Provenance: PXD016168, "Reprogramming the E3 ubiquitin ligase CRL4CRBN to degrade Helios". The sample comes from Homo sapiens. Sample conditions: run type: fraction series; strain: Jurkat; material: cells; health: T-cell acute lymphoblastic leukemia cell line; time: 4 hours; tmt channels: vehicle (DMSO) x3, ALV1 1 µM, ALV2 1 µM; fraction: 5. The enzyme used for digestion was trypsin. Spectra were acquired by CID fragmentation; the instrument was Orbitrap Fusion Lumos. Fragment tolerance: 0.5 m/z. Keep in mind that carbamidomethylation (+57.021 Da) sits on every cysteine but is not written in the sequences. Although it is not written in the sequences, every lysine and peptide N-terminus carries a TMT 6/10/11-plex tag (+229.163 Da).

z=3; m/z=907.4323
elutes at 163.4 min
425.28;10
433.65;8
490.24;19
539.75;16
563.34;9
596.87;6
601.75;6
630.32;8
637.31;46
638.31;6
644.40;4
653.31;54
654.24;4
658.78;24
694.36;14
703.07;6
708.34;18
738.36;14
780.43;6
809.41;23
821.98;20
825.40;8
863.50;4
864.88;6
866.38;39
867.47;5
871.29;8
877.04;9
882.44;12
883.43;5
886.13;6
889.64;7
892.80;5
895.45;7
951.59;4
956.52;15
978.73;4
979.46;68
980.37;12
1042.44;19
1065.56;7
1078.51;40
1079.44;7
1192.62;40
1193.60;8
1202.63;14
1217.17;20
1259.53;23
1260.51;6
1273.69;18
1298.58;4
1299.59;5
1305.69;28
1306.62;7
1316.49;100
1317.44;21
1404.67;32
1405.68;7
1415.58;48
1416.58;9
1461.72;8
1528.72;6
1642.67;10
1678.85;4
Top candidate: DFAMDGLVNIVGGCCGSTPDHIR - 99%
Mods: only the fixed ones; Theoretical neutral mass: 2719.2719 Da; Mass error: +1.2 ppm; Share of listed intensity explained: 92%; Bond coverage: 19 of 22; Protein match: Methionine synthase (MTR, Q99707); Location: 310-332; Residues whose order the peaks leave open: D1-A3, P19-D20
Labelled peaks: {"y3+": 425.28, "b6++ or y12-H2O+++": 433.65, "b7++": 490.24, "b8++": 539.75, "b3+": 563.34, "b9++": 596.87, "y10++": 601.75, "y11++": 630.32, "y5+": 637.31, "y5+ M+1": 638.31, "b10++": 653.31, "y12++": 658.78, "b4+": 694.36, "b11++": 703.07, "y13++": 708.34, "y6+": 738.36, "b5+": 809.41, "y15++": 821.98, "y7+": 825.40, "b6+": 866.38, "b6+ M+1": 867.47, "y16++": 871.29, "y8+": 882.44, "y8+ M+1": 883.43, "y18++": 956.52, "b7+": 979.46, "b7+ M+1": 980.37, "y9+": 1042.44, "b8+": 1078.51, "b9+": 1192.62, "b9+ M+1": 1193.60, "y10+": 1202.63, "b21++": 1217.17, "y11+": 1259.53, "y11+ M+1": 1260.51, "b22++": 1273.69, "y12-H2O+": 1298.58, "y12-NH3+": 1299.59, "b10+": 1305.69, "b10+ M+1": 1306.62, "y12+": 1316.49, "y12+ M+1": 1317.44, "b11+": 1404.67, "b11+ M+1": 1405.68, "y13+": 1415.58, "y13+ M+1": 1416.58, "b12+": 1461.72, "y14+": 1528.72, "y15+": 1642.67, "b14+": 1678.85}